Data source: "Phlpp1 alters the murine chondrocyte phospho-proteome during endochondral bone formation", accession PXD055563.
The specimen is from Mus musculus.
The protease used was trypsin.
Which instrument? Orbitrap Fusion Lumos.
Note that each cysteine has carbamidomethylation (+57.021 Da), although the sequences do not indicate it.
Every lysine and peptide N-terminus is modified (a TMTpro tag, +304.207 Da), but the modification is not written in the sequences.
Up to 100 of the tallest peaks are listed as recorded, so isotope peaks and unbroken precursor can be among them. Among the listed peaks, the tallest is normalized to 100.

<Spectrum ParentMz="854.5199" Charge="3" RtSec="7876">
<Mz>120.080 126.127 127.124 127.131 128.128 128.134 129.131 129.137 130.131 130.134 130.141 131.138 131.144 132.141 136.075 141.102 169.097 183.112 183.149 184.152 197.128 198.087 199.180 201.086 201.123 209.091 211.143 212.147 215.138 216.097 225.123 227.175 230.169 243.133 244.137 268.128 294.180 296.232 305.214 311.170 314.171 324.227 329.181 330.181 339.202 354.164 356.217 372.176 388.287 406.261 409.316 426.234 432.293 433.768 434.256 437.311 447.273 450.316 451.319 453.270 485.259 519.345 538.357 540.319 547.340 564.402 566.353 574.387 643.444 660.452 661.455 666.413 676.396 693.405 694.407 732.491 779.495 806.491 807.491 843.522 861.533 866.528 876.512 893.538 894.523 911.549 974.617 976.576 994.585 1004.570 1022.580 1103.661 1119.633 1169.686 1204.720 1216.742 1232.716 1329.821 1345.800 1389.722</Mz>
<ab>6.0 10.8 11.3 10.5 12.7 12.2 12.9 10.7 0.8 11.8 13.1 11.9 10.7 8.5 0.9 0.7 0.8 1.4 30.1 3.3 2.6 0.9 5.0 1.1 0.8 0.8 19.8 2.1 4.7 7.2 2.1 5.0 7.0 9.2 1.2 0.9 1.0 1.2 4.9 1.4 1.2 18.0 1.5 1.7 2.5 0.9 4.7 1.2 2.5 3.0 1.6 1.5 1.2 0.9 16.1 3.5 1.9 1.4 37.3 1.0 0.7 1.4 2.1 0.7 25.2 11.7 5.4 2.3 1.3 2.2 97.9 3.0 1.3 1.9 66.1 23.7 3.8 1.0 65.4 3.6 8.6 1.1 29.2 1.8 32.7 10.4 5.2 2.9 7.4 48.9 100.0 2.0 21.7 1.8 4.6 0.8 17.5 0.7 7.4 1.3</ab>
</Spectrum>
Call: EIFLSQPILLELEAPLK (almost certain)
Elemental formula: C109[13C]14H203N21[15N]4O32 | Precursor error: +0.1 ppm | Explained intensity: 94% | Cleavages seen: 16 of 16 | Order not fixed by the main ion series: none
Peak annotations: 120.080 is imm. F; 126.127 is reporter ion; 127.124 is reporter ion; 127.131 is reporter ion; 128.128 is reporter ion; 128.134 is reporter ion; 129.131 is reporter ion; 129.137 is reporter ion; 130.131 is reporter ion; 130.134 is reporter ion; 130.141 is reporter ion; 131.138 is reporter ion; 131.144 is reporter ion; 132.141 is reporter ion; 141.102 is AP-CO internal; 169.097 is AP internal; 183.112 is LS-H2O internal; 183.149 is PI-CO internal; 184.152 is PI-CO internal isotope; 198.087 is SQ-H2O internal; 199.180 is IL-CO internal; 201.086 is EA internal; 201.123 is LS internal; 211.143 is PI internal; 212.147 is PI internal isotope; 215.138 is LE-CO internal; 216.097 is SQ internal; 225.123 is LE-H2O internal; 227.175 is IL internal; 243.133 is LE internal; 244.137 is LE internal isotope; 305.214 is intact tag; 311.170 is LSQ-H2O internal; 314.171 is LEA internal; 324.227 is PIL internal; 329.181 is LSQ internal; 339.202 is QPI internal; 354.164 is ELE-H2O internal; 356.217 is LLE internal; 372.176 is ELE internal; 406.261 is a(1); 426.234 is LSQP internal; 434.256 is b(1); 437.311 is PILL internal; 451.319 is y(1); 485.259 is LELE internal; 519.345 is a(2); 547.340 is b(2); 564.402 is y(2); 566.353 is PILLE internal; 643.444 is y(3)-H2O; 661.455 is y(3); 666.413 is a(3); 676.396 is b(3)-H2O; 694.407 is b(3); 732.491 is y(4); 779.495 is a(4); 807.491 is b(4); 843.522 is y(5)-H2O; 861.533 is y(5); 866.528 is a(5); 876.512 is b(5)-H2O; 894.523 is b(5); 974.617 is y(6); 994.585 is a(6); 1004.570 is b(6)-H2O; 1022.580 is b(6); 1103.661 is y(7); 1119.633 is b(7); 1204.720 is a(8); 1216.742 is y(8); 1232.716 is b(8); 1329.821 is y(9); 1345.800 is b(9)